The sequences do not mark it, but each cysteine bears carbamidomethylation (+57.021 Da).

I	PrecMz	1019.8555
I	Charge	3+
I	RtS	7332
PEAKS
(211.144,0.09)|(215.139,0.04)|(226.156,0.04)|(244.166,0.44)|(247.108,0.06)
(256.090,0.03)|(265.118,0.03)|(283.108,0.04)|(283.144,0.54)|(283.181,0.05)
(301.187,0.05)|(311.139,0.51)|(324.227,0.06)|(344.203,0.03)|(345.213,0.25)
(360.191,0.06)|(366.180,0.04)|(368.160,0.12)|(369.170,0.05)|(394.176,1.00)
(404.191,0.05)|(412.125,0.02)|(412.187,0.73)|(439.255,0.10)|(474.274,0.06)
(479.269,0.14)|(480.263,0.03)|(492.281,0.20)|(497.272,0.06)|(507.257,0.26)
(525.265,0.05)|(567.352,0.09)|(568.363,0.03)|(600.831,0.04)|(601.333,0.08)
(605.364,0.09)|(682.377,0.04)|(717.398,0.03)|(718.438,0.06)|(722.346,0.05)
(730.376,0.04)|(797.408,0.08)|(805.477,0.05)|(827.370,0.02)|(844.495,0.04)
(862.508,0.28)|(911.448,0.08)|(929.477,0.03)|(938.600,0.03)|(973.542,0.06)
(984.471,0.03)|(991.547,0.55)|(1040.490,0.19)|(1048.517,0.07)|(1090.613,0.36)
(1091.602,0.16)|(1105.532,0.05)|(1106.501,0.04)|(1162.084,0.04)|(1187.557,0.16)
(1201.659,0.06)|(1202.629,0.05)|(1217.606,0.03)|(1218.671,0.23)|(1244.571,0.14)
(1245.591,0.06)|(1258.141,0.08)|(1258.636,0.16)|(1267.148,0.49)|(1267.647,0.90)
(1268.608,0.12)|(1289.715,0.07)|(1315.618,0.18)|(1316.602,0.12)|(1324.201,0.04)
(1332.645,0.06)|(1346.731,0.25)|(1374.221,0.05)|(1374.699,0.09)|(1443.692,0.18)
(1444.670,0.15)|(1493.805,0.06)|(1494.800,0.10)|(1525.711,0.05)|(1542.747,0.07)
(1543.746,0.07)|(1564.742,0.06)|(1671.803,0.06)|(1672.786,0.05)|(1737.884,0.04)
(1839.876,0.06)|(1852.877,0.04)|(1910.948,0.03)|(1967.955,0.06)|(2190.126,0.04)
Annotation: b3-H2O (394.176), y23^2 13C (1267.647), b3 (412.187), y9 (991.547), a2 (283.144), b2 (311.139), y23^2 (1267.148), y2 (244.166), y10 (1090.613), y8 (862.508), b4-H2O (507.257), y3 (345.213), y13 (1346.731), y11 (1218.671), y4 (492.281), b9 (1091.602), y23-NH3^2 (1258.636), internal PLLD (439.255), y14 13C (1494.800), internal IP (211.144), internal PLLDK (567.352), y5 (605.364), y23-H2O^2 (1258.141), b16-H2O^2 (911.448), y11-NH3^2 (601.333), y12 (1289.715), y9-H2O (973.542), a4 (497.272), internal IPL (324.227), internal YT-H2O (247.108), y14 (1493.805), b17 (1967.955), b13 (1564.742), y4-H2O (474.274), y11-NH3 (1201.659), b16 (1839.876), y20^2 (1105.532), b4 (525.265), y25^2 (1374.221), internal FGAQ (404.191), y7 (805.477), internal TI (215.139), internal PLLDKD (682.377), y11-H2O^2 (600.831), y21^2 (1162.084), y8-H2O (844.495), y2-H2O (226.156), internal YT (265.118), b6-H2O (717.398), b17^2 (984.471)
Candidates: {"FYTIPLLDKDDNEFGAQVEGSLIFTPK": 0.99}
Calculated mass: 3056.5383 Da; Cleavages seen: 18 of 26; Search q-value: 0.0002; Observed mass: 3056.545 Da; Stretches of unproven order: F1-Y2, P5-L6, D8-K9, D10-E13, S21-L22, P26-K27

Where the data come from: Species listed for the study: Ramazzottius varieornatus and Hypsibius exemplaris. Experimental condition: material: storage cells; treatment: starved 48 h. The enzyme used for digestion was trypsin. Spectra from Orbitrap Exploris 480, fragmentation method HCD.